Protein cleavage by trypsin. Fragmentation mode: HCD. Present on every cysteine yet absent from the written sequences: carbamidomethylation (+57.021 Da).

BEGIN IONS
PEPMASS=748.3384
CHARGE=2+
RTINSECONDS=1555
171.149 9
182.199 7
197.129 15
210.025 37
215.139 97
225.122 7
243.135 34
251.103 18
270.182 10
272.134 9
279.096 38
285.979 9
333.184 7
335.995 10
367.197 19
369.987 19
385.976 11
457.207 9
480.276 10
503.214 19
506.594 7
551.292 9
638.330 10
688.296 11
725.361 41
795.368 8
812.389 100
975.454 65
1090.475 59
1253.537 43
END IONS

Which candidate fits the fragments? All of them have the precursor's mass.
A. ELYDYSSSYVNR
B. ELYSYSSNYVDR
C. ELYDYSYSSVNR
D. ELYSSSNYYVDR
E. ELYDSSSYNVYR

ELYDYSSSYVNR, option A.

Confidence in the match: very strong, 99%
Peak labels: 215.14 (a_2), 225.12 (b_2-H2O), 243.14 (b_2), 251.10 (int(YS)), 272.13 (y_2-NH3), 279.10 (int(YD)), 503.21 (b_4-H2O), 551.29 (y_4), 638.33 (y_5), 725.36 (y_6), 795.37 (y_7-NH3), 812.39 (y_7), 975.45 (y_8), 1090.48 (y_9), 1253.54 (y_10)